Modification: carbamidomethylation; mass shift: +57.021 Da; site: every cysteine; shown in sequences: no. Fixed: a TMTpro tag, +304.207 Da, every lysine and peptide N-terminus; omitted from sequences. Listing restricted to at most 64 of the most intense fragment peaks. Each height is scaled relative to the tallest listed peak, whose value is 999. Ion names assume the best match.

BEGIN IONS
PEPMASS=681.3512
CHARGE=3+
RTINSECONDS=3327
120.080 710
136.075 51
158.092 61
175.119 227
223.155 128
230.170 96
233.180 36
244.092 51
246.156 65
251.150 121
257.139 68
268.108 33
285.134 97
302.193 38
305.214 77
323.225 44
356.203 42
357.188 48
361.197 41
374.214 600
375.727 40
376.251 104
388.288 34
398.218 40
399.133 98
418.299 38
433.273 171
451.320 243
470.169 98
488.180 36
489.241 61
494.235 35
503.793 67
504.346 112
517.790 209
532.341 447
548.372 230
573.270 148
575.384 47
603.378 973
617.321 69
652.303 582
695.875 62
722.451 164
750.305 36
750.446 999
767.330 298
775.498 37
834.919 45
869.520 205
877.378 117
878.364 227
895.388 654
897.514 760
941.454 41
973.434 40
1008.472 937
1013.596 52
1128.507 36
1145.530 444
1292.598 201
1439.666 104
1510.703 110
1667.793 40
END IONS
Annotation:
175.119  y1 +R
246.156  y2 +A
374.214  y3 +Q
489.241  y4 +D
652.303  y5 +Y
767.330  y6 +D
895.388  y7 +Q
1008.472  y8 +L
1145.530  y9 +H
573.270  y9 2+
1292.598  y10 +F
1439.666  y11 +F
1510.703  y12 +A
376.251  b1 +A
433.273  b2 +G
532.341  b3 +V
603.378  b4 +A
750.446  b5 +F
897.514  b6 +F
517.790  b7 2+ +H
695.875  b10 2+ +LQD
834.919  b12 2+ +YD
158.092  y1-NH3
356.203  y3-H2O
357.188  y3-NH3
750.305  y6-NH3
877.378  y7-H2O
878.364  y7-NH3
1128.507  y9-NH3
504.346  a3
575.384  a4
722.451  a5
869.520  a6
223.155  int HL-CO
244.092  int QD
251.150  int HL
257.139  int FH-CO
285.134  int FH
398.218  int FHL
494.235  int HLQD
120.080  F immonium
136.075  Y immonium
305.214  cleaved tag
Interpretation: AGVAFFHLQDYDQAR
Reliability: 0.99
Modifications: only the fixed ones | Formula: C87[13C]7H137N23[15N]2O26 | Theoretical neutral mass: 2041.0342 Da | Precursor error: -1.2 ppm | Share of listed intensity explained: 88% | Bond coverage: 14 of 14 | Protein match: Tetratricopeptide repeat protein 9C (TTC9C, Q8N5M4) | Taxon: Homo sapiens

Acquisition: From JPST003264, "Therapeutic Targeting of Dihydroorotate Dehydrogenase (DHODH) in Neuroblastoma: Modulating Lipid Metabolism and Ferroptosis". Source species: Homo sapiens. Enzymatic digestion was performed using trypsin. The peptide ions were fragmented by HCD; the mass spectrometer was Orbitrap Fusion Lumos.